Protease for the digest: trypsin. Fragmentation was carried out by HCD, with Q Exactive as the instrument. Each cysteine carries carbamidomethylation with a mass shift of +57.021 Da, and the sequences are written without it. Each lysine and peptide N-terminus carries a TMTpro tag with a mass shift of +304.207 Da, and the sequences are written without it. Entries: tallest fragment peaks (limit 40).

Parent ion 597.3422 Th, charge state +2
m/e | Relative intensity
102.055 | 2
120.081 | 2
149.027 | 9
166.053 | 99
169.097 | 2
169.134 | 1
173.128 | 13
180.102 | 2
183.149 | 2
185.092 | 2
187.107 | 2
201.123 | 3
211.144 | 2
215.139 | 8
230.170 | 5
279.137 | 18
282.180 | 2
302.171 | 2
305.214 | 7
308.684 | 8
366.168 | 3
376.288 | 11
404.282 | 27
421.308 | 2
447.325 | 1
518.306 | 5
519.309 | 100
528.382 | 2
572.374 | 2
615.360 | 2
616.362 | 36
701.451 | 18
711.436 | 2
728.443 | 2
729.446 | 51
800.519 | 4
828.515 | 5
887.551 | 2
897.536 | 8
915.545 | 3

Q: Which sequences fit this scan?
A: VDPLVSLM[+15.9949]
Conf.: confident, 99%

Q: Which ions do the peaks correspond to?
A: y1-CH4SO 102.06, y1 166.05, int VS-H2O 169.10, int SL-CO 173.13, int PL-CO 183.15, int VS 187.11, int SL 201.12, int PL 211.14, y2-CH4SO 215.14, y2 279.14, y3-CH4SO 302.17, cleaved tag 305.21, y3 366.17, a1 376.29, b1 404.28, b2 519.31, b3 616.36, a4 701.45, b4-H2O 711.44, b4 729.45, a5 800.52, b5 828.52, a6 887.55, b6-H2O 897.54, b6 915.55

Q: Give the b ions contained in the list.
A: b1, b2, b3, b4, b5 and b6.

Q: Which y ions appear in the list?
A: y1, y2 and y3.

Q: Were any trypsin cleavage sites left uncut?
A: Missed cleavages: none.